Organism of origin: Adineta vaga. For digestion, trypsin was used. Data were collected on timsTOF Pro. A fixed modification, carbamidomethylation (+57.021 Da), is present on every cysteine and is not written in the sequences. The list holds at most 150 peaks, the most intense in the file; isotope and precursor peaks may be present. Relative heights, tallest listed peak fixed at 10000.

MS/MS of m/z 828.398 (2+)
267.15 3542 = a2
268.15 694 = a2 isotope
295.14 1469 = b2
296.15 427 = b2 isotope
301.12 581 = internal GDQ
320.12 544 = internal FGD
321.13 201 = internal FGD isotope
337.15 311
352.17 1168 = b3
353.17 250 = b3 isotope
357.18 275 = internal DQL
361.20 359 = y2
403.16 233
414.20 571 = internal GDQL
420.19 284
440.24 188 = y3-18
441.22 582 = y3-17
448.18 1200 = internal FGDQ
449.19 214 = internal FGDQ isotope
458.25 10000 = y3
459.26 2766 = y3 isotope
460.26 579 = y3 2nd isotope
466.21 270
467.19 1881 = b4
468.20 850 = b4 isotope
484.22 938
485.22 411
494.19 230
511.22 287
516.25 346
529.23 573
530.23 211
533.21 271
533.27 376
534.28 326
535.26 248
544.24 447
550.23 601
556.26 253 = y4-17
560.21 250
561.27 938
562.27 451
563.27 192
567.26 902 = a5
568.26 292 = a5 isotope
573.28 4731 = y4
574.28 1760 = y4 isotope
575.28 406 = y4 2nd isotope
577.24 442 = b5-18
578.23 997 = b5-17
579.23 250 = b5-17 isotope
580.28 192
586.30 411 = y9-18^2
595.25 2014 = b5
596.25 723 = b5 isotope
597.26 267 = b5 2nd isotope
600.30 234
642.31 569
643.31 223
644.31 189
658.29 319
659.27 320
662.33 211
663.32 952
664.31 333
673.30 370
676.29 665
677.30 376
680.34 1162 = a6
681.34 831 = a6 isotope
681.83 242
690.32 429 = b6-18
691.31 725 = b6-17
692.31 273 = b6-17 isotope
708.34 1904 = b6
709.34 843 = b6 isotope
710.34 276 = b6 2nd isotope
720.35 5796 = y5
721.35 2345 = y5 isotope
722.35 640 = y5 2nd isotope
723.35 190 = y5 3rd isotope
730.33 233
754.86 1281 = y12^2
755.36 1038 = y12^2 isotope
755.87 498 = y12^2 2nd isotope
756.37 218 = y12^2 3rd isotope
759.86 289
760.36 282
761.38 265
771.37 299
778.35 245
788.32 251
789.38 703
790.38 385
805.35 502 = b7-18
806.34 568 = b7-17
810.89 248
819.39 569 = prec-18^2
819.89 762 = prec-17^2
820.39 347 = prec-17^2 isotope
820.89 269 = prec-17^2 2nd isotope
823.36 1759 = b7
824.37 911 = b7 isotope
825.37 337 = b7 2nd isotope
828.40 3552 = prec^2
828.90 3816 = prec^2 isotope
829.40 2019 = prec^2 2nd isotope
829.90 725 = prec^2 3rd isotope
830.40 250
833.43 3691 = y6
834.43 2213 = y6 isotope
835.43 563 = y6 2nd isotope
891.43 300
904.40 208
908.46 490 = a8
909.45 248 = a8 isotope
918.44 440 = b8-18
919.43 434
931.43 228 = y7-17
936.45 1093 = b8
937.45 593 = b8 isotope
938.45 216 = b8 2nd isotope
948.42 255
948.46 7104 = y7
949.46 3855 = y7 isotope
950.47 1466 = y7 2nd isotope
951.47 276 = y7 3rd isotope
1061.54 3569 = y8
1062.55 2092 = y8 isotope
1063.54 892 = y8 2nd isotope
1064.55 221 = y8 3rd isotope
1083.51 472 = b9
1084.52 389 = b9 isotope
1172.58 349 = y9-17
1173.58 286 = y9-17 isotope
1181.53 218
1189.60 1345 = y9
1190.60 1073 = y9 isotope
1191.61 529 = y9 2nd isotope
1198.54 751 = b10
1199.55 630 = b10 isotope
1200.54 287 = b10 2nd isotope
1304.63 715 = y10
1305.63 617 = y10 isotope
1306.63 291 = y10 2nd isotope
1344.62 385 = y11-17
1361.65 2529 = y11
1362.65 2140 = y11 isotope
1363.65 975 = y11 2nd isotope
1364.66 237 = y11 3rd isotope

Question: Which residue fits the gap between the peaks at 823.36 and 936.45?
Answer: Subtraction gives 113.09, which matches the residue mass of leucine or isoleucine (L/I) (113.08).

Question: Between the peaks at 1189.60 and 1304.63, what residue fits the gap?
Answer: Observed 115.03, residue mass 115.03, matched to aspartate (D).

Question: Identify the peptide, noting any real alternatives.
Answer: FFGDQLDLFDPWR (confident, 99%)

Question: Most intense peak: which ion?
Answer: m/z 458.25 is y3: the last 3 residues (PWR), charge 1+.